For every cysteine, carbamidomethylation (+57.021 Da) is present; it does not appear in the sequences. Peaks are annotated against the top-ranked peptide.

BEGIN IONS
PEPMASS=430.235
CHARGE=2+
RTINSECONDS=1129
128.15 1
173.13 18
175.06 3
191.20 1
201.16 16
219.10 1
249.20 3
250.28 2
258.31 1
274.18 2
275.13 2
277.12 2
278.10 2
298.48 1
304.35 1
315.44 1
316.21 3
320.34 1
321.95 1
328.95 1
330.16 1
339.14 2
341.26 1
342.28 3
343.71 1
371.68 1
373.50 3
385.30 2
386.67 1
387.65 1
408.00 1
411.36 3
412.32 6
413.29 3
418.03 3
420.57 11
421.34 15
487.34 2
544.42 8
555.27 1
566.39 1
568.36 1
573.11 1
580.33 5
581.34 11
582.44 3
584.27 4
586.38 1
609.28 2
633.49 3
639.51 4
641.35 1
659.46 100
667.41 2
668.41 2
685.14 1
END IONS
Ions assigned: y1 +R (175.06) | y2 +V (274.18) | y5 +GNV (544.42) | y6 +D (659.46) | b2 +SI (201.16) | b3 +D (316.21) | b7-H2O (667.41) | b7-NH3 (668.41) | a2 (173.13) | precursor-H2O++ (421.34)
Peptide matches: {"SIDGNVVR": "near certain, 99%"}
Explained intensity: 61% | Backbone bonds with an ion: 4 of 7 | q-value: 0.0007 | Specificity: one end was not made by the enzyme | Order taken from the database: S1-I2, G4-V6

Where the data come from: The biological source of the sample is Verticillium longisporum. The sample: strain: Vl43; material: culture supernatant (exoproteome); medium: simulated xylem medium; time: 4 days in test medium after 4 days pre-culture. Cleavage enzyme: trypsin. Mass spectrometer: LTQ Orbitrap Velos. Fragmentation method: CID. Fragments were measured at unit resolution, so match them within 0.5 m/z.